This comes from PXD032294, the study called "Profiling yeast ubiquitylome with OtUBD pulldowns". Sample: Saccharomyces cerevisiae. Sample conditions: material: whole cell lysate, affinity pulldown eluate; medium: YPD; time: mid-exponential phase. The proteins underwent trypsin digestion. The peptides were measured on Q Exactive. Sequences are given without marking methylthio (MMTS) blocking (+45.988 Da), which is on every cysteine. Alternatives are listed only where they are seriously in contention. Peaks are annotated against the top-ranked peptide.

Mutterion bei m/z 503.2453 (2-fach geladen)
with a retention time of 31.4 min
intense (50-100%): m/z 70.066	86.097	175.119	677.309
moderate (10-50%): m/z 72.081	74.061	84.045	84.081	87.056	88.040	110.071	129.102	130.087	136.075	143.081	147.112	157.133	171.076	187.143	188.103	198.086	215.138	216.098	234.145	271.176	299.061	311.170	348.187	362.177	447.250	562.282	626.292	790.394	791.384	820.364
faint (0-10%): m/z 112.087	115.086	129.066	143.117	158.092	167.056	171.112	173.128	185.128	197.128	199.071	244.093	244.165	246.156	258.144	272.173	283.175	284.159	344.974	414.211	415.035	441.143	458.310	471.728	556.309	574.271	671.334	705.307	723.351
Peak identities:
- 147.112: y1
- 234.145: y2
- 348.187: y3
- 562.282: y5
- 677.309: y6
- 790.394: y7
- 216.098: b2
- 129.102: y1-H2O
- 130.087: y1-NH3
- 198.086: b2-H2O
- 199.071: b2-NH3
- 311.170: b3-H2O
- 87.056: a1
- 188.103: a2
- 187.143: internal-TI-CO
- 197.128: internal-TI-H2O
- 215.138: internal-TI
- 72.081: Imm-V
- 74.061: Imm-T
- 84.081: Imm-K-NH3
- 86.097: Imm-L/I
- 88.040: Imm-D
Match: NTIDDVNSK - very high
Monoisotopic mass: 1004.4775 Da | Precursor error: -1.4 ppm | Matched intensity: 55% | Bonds covered: 6 of 8 | Measured neutral mass: 1004.476 Da